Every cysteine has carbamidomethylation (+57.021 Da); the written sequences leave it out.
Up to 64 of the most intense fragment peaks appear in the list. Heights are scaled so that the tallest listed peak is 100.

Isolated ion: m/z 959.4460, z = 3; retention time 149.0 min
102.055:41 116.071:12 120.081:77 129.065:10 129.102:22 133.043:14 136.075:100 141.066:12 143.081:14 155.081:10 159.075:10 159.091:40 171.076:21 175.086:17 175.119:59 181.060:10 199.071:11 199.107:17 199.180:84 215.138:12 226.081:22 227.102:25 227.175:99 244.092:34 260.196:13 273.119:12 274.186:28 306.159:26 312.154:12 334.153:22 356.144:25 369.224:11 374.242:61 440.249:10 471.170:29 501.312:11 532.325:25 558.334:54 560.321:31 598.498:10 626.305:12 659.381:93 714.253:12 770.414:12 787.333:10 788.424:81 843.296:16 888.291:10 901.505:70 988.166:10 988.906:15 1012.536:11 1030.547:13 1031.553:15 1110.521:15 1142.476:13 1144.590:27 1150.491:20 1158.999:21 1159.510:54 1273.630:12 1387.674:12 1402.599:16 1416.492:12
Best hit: IIFWPEEDENESNENELETGNIVR, probability 0.99
Modifications: none; Calculated monoisotopic mass: 2875.3148 Da; Intensity explained: 76%; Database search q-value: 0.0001; Residues whose order the peaks leave open: P5-E11, N21-I22
Peak annotations: [(175.119, "y1"), (274.186, "y2"), (501.312, "y4"), (558.334, "y5"), (659.381, "y6"), (788.424, "y7"), (901.505, "y8"), (1030.547, "y9"), (1144.590, "y10"), (1273.630, "y11"), (1387.674, "y12"), (1158.999, "y20^2"), (227.175, "b2"), (374.242, "b3"), (560.321, "b4"), (1402.599, "b11"), (770.414, "y7-H2O"), (1012.536, "y9-H2O"), (1150.491, "y20-NH3^2"), (199.180, "a2"), (532.325, "a4"), (141.066, "TG-H2O internal"), (159.075, "TG internal"), (199.107, "PE-CO internal"), (226.081, "EN-H2O internal"), (227.102, "PE internal"), (244.092, "EN internal"), (273.119, "TGN internal"), (306.159, "FW-CO internal"), (334.153, "FW internal"), (356.144, "PEE internal"), (471.170, "PEED internal"), (714.253, "PEEDEN internal"), (102.055, "imm E"), (120.081, "imm F"), (159.091, "imm W"), (1031.553, "y9+i"), (1159.510, "y20^2+i")]

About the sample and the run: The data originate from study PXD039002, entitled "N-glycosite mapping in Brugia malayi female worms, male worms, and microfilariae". Sample source (organism): Brugia malayi. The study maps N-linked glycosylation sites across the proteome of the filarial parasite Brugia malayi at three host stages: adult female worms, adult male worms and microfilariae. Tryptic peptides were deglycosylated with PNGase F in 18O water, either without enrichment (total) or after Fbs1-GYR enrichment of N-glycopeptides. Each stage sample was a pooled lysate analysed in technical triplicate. Experimental condition: material: whole worms; time: adult male; treatment: PNGase F deglycosylation in 18O water; extract: total tryptic peptides (no enrichment). Proteolytic enzyme: trypsin. Run on Q Exactive.